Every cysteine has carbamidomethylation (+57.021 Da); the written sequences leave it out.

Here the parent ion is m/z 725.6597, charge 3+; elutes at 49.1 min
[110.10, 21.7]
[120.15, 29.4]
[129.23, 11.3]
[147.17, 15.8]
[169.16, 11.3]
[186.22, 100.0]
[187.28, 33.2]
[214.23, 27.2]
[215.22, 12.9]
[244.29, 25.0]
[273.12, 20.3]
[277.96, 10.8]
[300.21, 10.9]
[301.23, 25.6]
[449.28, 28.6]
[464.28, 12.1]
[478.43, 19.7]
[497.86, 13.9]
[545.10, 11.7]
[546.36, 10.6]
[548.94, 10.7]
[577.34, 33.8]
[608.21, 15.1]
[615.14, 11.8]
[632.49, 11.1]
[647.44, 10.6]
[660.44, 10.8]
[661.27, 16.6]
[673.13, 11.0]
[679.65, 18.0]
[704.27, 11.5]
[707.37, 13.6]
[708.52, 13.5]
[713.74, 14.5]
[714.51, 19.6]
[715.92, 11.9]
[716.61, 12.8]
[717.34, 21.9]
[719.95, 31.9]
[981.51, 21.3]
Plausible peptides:
* NVDDSASEESN(+0.98)QALHVAMEK	35%
* NVDDSASEESNQ(+0.98)ALHVAMEK	25%
* NVDDSASEESNQALHVAMEK via the M+1 peak	20%
Labelled peaks, assuming the first: 110.10 -> immonium H, 129.23 -> y1-H2O, 147.17 -> y1, 186.22 -> a2, 214.23 -> b2, 301.23 -> a3, 478.43 -> y4, 577.34 -> y5, 615.14 -> y11²⁺, 679.65 -> y12²⁺, 714.51 -> y6, 719.95 -> p-H2O³⁺, 981.51 -> y18²⁺

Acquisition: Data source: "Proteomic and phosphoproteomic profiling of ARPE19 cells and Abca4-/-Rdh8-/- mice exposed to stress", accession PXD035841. Species listed for the study: Homo sapiens and Mus musculus. The study examines proteomic and phosphoproteomic changes caused by stress and modulated by phosphodiesterase inhibitors, using SILAC-labelled ARPE19 cells and retinas of light-sensitive Abca4/Rdh8 double-knockout mice. Mouse retinas were compared after bright-light stress versus unstressed controls, and after inhibitor versus vehicle treatment. The runs here are label-free retina proteome runs from one apparent group. Conditions of this sample: genotype: Abca4-/-Rdh8-/- double knockout; material: retina. Digested with trypsin. How were the spectra acquired? On Orbitrap Fusion Lumos, using HCD. Fragment tolerance: 0.5 m/z.